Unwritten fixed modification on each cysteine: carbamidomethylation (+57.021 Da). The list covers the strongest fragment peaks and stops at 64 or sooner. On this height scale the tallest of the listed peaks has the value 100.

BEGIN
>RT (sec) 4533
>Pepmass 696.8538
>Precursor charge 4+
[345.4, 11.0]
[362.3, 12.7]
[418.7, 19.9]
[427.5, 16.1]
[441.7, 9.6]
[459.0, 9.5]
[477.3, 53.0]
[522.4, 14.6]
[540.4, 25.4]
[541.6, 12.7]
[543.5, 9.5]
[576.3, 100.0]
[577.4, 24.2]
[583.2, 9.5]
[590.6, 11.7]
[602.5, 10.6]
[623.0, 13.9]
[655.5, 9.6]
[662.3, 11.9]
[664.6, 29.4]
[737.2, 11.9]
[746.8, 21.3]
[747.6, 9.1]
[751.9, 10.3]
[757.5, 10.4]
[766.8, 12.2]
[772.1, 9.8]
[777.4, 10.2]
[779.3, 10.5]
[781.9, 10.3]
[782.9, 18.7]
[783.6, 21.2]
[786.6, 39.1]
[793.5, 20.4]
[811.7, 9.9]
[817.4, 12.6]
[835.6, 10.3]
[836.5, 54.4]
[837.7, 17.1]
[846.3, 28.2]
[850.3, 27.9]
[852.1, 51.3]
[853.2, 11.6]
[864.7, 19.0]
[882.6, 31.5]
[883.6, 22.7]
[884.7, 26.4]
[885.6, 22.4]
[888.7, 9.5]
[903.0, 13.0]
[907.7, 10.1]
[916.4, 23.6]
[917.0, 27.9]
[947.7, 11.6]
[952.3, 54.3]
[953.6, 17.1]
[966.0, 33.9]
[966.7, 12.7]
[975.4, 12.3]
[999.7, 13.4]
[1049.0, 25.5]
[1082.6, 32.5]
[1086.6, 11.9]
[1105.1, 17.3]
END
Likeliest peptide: LSILLDQVAEMQDELSYFLVDSAGK
Estimated probability: 0.99
Precursor error: -2.8 ppm; Share of listed intensity explained: 53%; Cleavages seen: 13 of 24; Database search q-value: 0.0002
Peak identities:
* 362.3 = y4
* 477.3 = y5
* 576.3 = y6
* 836.5 = y8
* 999.7 = y9
* 1086.6 = y10
* 786.6 = y14(2+)
* 852.1 = y15(2+)
* 916.4 = y16(2+)
* 952.3 = y17(2+)
* 540.4 = b5
* 783.6 = b7
* 882.6 = b8
* 953.6 = b9
* 1082.6 = b10
* 793.5 = b14(2+)
* 1105.1 = b19(2+)
* 522.4 = b5-H2O
* 966.0 = b17-H2O(2+)
* 577.4 = y6 isotope
* 837.7 = y8 isotope
* 883.6 = b8 isotope

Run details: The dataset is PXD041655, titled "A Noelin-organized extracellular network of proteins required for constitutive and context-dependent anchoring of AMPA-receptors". The study's record names Mus musculus and Rattus norvegicus. Conditions of this sample: method: Orbitrap Elite, nanoLC-MS/MS, CID top-10, positive; genotype: wild type; treatment: affinity purification with anti-GluA1-4 antibody mix. Proteolytic enzyme: trypsin. MS2 fragmentation method: CID. Fragment m/z values are accurate only to about 0.5.